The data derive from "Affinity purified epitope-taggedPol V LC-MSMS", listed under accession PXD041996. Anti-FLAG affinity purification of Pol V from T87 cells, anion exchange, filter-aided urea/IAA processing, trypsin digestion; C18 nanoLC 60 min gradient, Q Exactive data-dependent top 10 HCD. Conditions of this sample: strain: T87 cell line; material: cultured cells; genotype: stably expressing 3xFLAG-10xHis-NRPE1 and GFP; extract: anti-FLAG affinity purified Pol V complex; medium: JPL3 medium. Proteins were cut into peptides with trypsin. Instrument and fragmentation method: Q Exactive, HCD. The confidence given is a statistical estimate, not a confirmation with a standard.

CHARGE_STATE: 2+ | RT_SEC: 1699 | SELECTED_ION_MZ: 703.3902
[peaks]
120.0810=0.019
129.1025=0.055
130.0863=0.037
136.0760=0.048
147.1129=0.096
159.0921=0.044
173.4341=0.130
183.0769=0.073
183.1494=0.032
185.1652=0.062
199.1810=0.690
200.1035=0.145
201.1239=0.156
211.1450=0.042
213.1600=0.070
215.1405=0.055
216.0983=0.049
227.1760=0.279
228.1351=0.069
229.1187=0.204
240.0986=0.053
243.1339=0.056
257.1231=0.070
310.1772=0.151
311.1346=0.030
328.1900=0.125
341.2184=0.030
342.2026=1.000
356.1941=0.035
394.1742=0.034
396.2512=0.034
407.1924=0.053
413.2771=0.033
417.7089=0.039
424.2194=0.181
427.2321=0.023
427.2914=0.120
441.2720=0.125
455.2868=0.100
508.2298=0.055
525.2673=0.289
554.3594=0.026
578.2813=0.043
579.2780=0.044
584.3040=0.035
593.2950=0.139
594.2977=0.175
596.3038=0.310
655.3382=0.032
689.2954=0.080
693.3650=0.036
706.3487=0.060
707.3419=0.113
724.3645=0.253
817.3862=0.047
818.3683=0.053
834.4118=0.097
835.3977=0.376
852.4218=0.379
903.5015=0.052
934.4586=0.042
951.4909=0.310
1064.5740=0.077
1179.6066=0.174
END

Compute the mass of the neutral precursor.
Multiplying (m/z − 1.00728) by 2 gives a neutral mass of 1404.766 Da.

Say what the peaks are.
y1 147.11
y2 310.18
y3 424.22
y4 525.27
y5 596.30
y6 724.36
y7 852.42
y8 951.49
y9 1064.57
y10 1179.61
b2 227.18
b3 342.20
b4 455.29
b5 554.36
y1-H2O 129.10
y1-NH3 130.09
y3-NH3 407.19
y5-NH3 579.28
y6-H2O 706.35
y6-NH3 707.34
y7-H2O 834.41
y7-NH3 835.40
y7-H2O 2+ 417.71
y8-NH3 934.46
a2 199.18
a4 427.29
internal LV-CO 185.17
internal QA 200.10
internal LD-CO 201.12
internal LV 213.16
internal TN 216.10
internal VQ 228.14
internal LD 229.12
internal QQ 257.12
internal DLV 328.19
internal LVQ 341.22
internal VQQ 356.19
internal VQQA 427.23
internal LDLV 441.27
immonium Y 136.08

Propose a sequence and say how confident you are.
ILDLVQQATNYK
Match probability: 0.99